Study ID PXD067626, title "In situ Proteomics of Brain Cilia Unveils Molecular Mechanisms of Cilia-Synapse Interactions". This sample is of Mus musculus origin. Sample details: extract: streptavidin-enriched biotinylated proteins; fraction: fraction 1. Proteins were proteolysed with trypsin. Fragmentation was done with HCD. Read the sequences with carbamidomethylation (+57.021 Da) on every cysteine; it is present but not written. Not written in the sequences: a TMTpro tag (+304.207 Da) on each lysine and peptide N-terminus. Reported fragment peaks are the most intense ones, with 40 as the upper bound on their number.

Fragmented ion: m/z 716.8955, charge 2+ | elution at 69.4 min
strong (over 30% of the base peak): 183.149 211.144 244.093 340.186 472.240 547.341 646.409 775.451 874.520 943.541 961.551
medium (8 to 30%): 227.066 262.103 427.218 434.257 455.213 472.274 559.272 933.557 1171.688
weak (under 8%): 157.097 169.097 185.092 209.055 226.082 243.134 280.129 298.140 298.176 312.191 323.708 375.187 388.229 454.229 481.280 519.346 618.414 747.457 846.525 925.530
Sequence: ELVEVSPLEN
Probability correct: 99%
Modified residues: only the fixed ones
Chemical formula: C57[13C]7H106N12[15N]2O22
Organism: Mus musculus
Peptide ends: one end was not made by the enzyme
Residues the ladder does not order: E9-N10
What each peak is: 262.10 [y2]; 375.19 [y3]; 472.24 [y4]; 559.27 [y5]; 434.26 [b1]; 547.34 [b2]; 646.41 [b3]; 775.45 [b4]; 874.52 [b5]; 961.55 [b6]; 1171.69 [b8]; 244.09 [y2-H2O]; 454.23 [y4-H2O]; 455.21 [y4-NH3]; 943.54 [b6-H2O]; 519.35 [a2]; 618.41 [a3]; 747.46 [a4]; 846.53 [a5]; 933.56 [a6]; 157.10 [int(SP-CO)]; 183.15 [int(PL-CO)]; 185.09 [int(SP)]; 211.14 [int(PL)]; 243.13 [int(LE)]; 298.18 [int(SPL)]; 340.19 [int(PLE)]; 427.22 [int(SPLE)]